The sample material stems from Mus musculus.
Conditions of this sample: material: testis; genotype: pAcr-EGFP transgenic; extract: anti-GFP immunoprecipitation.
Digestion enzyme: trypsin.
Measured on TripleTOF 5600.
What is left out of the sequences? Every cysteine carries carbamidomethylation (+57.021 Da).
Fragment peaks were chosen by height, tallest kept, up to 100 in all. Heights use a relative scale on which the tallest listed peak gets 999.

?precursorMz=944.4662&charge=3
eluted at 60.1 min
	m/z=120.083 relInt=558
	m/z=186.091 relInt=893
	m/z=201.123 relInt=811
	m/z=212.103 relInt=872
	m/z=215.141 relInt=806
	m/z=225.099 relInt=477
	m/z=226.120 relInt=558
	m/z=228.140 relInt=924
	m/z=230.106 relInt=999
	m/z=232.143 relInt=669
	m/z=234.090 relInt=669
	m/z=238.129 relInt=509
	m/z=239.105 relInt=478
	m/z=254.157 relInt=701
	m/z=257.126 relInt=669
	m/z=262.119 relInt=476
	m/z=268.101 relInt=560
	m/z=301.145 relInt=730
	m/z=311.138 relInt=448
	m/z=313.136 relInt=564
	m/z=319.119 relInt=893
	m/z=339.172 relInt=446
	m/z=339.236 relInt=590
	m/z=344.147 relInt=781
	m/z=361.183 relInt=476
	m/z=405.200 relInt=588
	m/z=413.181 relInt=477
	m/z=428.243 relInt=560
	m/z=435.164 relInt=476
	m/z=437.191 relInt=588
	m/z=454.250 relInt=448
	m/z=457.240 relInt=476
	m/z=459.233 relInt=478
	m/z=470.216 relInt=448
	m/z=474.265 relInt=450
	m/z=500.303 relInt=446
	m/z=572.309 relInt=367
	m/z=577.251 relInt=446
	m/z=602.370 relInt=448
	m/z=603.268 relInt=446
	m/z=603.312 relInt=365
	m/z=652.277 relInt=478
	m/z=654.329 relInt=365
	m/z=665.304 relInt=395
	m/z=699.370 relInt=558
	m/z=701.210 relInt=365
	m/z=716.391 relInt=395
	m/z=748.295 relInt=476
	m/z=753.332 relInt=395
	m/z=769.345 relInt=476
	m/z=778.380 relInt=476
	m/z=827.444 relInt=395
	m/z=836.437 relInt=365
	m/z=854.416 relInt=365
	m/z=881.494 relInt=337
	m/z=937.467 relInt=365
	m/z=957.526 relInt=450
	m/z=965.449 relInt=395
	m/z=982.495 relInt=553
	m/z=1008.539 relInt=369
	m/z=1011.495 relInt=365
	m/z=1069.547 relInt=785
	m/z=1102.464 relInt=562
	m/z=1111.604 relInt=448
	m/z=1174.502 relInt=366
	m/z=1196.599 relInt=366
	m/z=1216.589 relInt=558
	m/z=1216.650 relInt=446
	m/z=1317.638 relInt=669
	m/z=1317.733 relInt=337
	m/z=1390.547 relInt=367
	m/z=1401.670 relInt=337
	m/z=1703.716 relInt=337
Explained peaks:
232.14	y2 +GR
361.18	y3 +E
474.27	y4 +I
602.37	y5 +K
716.39	y6 +N
982.50	y8 +HE
1069.55	y9 +S
1216.59	y10 +F
1317.64	y11 +T
937.47	y16++
186.09	b2 +NA
257.13	b3 +A
457.24	y4-NH3
699.37	y6-NH3
827.44	y7-H2O
344.15	internal IDD
120.08	immonium F
Peptide: NAASGLTIDDLNLSETFSHENKIEGR
Probability correct: 0.90
Alternatives: none in contention
Modifications: none
Matched intensity: 26%
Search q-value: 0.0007
Taxon: Mus musculus
Order not fixed by the main ion series: N1-A2, S4-D10, L11-E15, H19-E20, G25-R26